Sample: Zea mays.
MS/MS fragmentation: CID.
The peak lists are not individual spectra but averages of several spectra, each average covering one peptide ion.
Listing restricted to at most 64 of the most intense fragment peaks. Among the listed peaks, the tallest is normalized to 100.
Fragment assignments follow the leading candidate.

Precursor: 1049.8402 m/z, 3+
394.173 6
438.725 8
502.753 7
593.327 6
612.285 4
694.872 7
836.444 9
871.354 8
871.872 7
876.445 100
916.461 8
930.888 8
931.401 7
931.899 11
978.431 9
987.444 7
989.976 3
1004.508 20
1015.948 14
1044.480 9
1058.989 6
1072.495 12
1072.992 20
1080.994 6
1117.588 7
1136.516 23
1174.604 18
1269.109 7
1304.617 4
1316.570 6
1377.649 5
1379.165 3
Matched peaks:
y5	593.327
y8	876.445
y8++	438.725
y9	1004.508
y9++	502.753
y10	1117.588
y11	1174.604
y13++	694.872
y16++	836.444
y17++	916.461
y25++	1377.649
b3	394.173
b5	612.285
b11	1316.570
b16++	930.888
b17++	987.444
b18++	1015.948
b19++	1072.495
b20++	1136.516
b15-H2O++	871.354
b15-NH3++	871.872
b17-H2O++	978.431
b16++ 13C	931.401
b16++ 13C2	931.899
b19++ 13C	1072.992
Best match: YMVFAC[Carbamidomethyl]SDSRVC[Carbamidomethyl]PSVTLGLQPGEAFTVR, probability 90%
Formula: C137H215N37O42S3
Stretches of unproven order: Y1-V3, F4-A5, C6-V11, P13-V15, P21-E23, A24-R28